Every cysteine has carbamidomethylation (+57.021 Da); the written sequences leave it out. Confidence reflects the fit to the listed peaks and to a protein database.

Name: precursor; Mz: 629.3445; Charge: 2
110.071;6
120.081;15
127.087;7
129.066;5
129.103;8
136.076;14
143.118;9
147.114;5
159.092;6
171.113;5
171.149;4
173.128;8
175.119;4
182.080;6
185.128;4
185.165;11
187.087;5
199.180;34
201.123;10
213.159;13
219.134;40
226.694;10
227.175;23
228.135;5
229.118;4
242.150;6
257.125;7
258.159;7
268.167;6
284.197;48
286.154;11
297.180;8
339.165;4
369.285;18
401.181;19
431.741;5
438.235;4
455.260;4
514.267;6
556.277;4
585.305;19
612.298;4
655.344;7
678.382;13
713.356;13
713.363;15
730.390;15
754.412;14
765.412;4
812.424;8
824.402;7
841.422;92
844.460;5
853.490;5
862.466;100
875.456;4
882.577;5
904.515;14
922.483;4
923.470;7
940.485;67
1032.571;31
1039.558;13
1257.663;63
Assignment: VWDLAQQVVLS - 0.99
Mods: none; Theoretical neutral mass: 1256.6765 Da; Share of listed intensity explained: 35%; Bond coverage: 8 of 10; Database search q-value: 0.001; Protein: Methylosome protein WDR77 (WDR77, Q9BQA1); Species: Homo sapiens; Observed mass: 1256.674 Da; Stretches of unproven order: V1-W2, L10-S11
Annotation:
110.071;6 "?"
120.081;15 "?"
127.087;7 "?"
129.066;5 "?"
129.103;8 "?"
136.076;14 "?"
143.118;9 "?"
147.114;5 "?"
159.092;6 "immonium W"
171.113;5 "?"
171.149;4 "?"
173.128;8 "?"
175.119;4 "?"
182.080;6 "?"
185.128;4 "?"
185.165;11 "?"
187.087;5 "?"
199.180;34 "?"
201.123;10 "y2-H2O"
213.159;13 "?"
219.134;40 "y2"
226.694;10 "?"
227.175;23 "?"
228.135;5 "?"
229.118;4 "?"
242.150;6 "?"
257.125;7 "?"
258.159;7 "a2"
268.167;6 "?"
284.197;48 "?"
286.154;11 "b2"
297.180;8 "?"
339.165;4 "?"
369.285;18 "?"
401.181;19 "b3"
431.741;5 "?"
438.235;4 "?"
455.260;4 "int. QQVV"
514.267;6 "b4"
556.277;4 "?"
585.305;19 "b5"
612.298;4 "?"
655.344;7 "?"
678.382;13 "?"
713.356;13 "?"
713.363;15 "b6"
730.390;15 "?"
754.412;14 "?"
765.412;4 "?"
812.424;8 "?"
824.402;7 "b7-NH3"
841.422;92 "b7"
844.460;5 "?"
853.490;5 "?"
862.466;100 "?"
875.456;4 "?"
882.577;5 "?"
904.515;14 "?"
922.483;4 "b8-H2O"
923.470;7 "b8-NH3"
940.485;67 "b8"
1032.571;31 "?"
1039.558;13 "b9"
1257.663;63 "?"

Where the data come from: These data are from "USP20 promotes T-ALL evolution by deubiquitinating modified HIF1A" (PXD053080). Sample origin: Homo sapiens. Conditions of this sample: material: cell lysate immunoprecipitate; genotype: USP20-Flag overexpression; treatment: control IgG pull-down. The protease used was trypsin. Source instrument: Orbitrap Exploris 480. Fragment peaks have been charge-reduced to 1+ wherever their charge could be determined.